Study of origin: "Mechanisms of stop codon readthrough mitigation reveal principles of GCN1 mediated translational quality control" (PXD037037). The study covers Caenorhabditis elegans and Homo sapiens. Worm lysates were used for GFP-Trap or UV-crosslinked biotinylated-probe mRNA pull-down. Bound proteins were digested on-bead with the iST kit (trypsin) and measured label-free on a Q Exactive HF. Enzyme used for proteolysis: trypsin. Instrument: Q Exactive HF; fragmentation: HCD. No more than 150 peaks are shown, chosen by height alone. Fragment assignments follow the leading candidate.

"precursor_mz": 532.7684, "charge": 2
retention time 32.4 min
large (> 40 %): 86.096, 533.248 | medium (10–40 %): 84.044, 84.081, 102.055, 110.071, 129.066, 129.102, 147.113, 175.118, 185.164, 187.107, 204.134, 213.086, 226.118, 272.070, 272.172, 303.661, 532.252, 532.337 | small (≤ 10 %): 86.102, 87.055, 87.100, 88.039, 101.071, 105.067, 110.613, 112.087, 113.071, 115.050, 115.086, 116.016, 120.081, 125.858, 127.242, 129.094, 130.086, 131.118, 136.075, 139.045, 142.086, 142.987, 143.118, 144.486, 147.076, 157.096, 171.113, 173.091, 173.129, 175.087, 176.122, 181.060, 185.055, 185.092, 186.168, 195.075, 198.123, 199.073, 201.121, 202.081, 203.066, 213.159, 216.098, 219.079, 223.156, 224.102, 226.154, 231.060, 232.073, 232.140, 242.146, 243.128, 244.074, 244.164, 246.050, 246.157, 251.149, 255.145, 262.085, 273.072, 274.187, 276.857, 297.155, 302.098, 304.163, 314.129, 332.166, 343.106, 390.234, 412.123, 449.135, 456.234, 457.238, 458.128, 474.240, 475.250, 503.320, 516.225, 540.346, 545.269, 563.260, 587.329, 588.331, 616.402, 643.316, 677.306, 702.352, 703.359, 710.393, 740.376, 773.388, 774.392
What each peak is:
| m/z | ion |
|---|---|
| 147.113 | y1 |
| 204.134 | y2 |
| 390.234 | y3 |
| 503.320 | y4 |
| 616.402 | y5 |
| 475.250 | y8++ |
| 231.060 | b2 |
| 302.098 | b3 |
| 449.135 | b4 |
| 129.102 | y1-H2O |
| 130.086 | y1-NH3 |
| 187.107 | y2-NH3 |
| 88.039 | a1 |
| 203.066 | a2 |
| 332.166 | int. AM[Oxidation]L |
| 84.081 | immonium K-NH3 |
| 86.096 | immonium L/I |
| 87.100 | immonium L/I 13C |
Suggested sequence: DDAM[Oxidation]LLK[Carboxymethyl]GK 0.75